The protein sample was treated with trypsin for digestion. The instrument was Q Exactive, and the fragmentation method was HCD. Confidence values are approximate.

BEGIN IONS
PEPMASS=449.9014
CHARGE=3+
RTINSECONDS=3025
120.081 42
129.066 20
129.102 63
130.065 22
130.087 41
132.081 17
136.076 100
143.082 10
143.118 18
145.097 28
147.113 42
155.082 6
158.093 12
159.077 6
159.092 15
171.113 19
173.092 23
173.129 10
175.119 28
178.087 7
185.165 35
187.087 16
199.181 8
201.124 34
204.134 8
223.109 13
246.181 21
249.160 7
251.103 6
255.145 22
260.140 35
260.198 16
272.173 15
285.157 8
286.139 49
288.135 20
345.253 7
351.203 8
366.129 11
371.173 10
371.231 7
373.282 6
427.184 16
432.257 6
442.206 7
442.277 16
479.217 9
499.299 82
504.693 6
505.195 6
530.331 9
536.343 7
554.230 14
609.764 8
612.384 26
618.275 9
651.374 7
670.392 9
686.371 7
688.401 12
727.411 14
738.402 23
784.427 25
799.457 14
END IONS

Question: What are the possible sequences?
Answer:
- TWTAEAGTNAVVK 99%

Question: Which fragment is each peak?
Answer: 129.10 is y1-H2O+, 130.09 is y1-NH3+, 147.11 is y1+, 159.09 is W immonium, 173.13 is y3++, 246.18 is y2+, 260.14 is a2+, 288.14 is b2+, 345.25 is y3+, 371.17 is b3-H2O+, 442.21 is b4-H2O+, 530.33 is y5+, 670.39 is y7-H2O+, 688.40 is y7+

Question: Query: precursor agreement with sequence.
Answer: Theoretical m/z 449.9016; mass error -0.5 ppm.

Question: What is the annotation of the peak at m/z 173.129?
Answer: Peak at m/z 173.129, assigned y3++: the last 3 residues (VVK), charge 2+.

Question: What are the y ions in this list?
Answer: y1, y2, y3, y5 and y7.

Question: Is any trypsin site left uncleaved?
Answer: The peptide contains none.